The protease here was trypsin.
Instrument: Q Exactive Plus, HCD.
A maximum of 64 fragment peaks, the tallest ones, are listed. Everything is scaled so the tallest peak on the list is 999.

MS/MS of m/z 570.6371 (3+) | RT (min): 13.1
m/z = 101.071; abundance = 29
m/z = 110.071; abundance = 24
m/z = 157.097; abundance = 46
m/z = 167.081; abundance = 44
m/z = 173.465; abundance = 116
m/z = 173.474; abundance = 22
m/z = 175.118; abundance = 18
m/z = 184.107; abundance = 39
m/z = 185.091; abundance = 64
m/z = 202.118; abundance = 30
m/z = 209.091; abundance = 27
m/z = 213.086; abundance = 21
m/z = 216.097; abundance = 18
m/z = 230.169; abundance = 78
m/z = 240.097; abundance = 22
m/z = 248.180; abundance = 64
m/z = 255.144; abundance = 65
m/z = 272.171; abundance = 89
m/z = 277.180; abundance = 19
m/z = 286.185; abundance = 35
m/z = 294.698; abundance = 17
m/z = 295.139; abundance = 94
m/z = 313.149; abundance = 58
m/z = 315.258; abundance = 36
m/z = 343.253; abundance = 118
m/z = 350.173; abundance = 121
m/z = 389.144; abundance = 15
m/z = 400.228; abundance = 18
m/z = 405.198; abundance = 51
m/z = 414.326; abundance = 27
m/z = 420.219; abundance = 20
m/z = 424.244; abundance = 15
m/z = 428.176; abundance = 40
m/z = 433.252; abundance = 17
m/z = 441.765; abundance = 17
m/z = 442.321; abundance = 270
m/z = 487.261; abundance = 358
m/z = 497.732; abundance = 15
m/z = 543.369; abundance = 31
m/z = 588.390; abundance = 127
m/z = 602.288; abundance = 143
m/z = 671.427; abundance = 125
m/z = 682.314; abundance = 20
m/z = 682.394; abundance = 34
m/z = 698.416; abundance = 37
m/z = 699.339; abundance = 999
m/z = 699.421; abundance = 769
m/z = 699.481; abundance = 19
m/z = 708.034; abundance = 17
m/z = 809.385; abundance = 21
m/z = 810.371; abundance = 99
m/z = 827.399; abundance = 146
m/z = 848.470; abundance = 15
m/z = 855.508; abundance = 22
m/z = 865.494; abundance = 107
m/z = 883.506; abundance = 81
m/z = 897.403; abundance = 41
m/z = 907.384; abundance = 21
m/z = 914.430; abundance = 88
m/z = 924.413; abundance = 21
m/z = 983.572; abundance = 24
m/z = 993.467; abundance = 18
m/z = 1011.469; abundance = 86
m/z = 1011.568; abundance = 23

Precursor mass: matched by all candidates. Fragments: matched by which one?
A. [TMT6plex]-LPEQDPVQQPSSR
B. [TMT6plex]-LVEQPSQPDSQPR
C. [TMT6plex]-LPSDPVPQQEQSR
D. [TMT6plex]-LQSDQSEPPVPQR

[TMT6plex]-LVEQPSQPDSQPR, option B.

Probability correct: 0.99
Peak annotations: 175.118: y1, 272.171: y2, 400.228: y3, 487.261: y4, 602.288: y5, 699.339: y6, 350.173: y6++, 827.399: y7, 914.430: y8, 343.253: b1, 442.321: b2, 699.421: b4, 883.506: b6, 1011.568: b7, 255.144: y2-NH3, 682.314: y6-NH3, 809.385: y7-H2O, 810.371: y7-NH3, 405.198: y7-H2O++, 897.403: y8-NH3, 993.467: y9-H2O, 497.732: y9-NH3++, 682.394: b4-NH3, 865.494: b6-H2O, 315.258: a1, 414.326: a2, 543.369: a3, 671.427: a4, 855.508: a6, 983.572: a7, 157.097: int PS-CO, 167.081: int PS-H2O, 185.091: int PS, 213.086: int PD, 216.097: int SQ, 295.139: int QPS-H2O, 313.149: int QPS, 428.176: int SQPD, 101.071: imm. Q, 230.169: whole tag